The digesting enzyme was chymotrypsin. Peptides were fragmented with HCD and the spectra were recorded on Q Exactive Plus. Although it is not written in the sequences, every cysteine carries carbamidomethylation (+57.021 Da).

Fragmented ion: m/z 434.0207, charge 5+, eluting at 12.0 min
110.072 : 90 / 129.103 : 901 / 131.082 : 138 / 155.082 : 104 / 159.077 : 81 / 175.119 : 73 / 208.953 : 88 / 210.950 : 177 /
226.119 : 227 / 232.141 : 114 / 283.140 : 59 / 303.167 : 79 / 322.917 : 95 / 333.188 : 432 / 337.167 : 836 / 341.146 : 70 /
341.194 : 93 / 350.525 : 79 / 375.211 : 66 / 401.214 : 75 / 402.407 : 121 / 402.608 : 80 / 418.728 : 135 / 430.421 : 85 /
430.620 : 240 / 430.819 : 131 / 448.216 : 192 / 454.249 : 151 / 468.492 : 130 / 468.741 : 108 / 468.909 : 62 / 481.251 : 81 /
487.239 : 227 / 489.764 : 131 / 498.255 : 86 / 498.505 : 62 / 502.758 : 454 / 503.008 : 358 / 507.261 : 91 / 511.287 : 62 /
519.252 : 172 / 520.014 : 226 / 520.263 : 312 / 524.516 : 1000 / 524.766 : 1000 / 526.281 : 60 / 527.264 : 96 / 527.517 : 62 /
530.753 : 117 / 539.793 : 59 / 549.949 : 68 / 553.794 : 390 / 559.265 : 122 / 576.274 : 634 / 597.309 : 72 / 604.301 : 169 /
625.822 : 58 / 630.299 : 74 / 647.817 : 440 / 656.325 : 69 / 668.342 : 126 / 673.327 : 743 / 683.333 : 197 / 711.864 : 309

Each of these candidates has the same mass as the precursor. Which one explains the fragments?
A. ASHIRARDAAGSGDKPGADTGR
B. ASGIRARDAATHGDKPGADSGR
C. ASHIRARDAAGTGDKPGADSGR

(A)

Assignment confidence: 99%
Interpreted peaks: H immonium 110.07, a(2) 131.08, internal PG 155.08, b(2) 159.08, y(1) 175.12, internal PGA 226.12, y(2) 232.14, b(8)+++ 303.17, y(3) 333.19, y(7)++ 337.17, internal PGAD 341.15, b(10)+++ 350.53, y(8)++ 401.21, y(20)^5 402.41, y(20)^5 M+1 402.61, parent-H2O^5 430.42, parent-NH3^5 430.62, parent-NH3^5 M+1 430.82, y(4) 448.22, b(8)++ 454.25, b(9)-NH3++ 481.25, y(10)++ 487.24, b(9)++ 489.76, y(5) 519.25, y(11)++ 530.75, b(17)+++ 549.95, b(11)++ 553.79, y(12)++ 559.27, y(6) 576.27, b(12)++ 597.31, b(13)++ 625.82, y(14)++ 630.30, y(7) 673.33, b(14)++ 683.33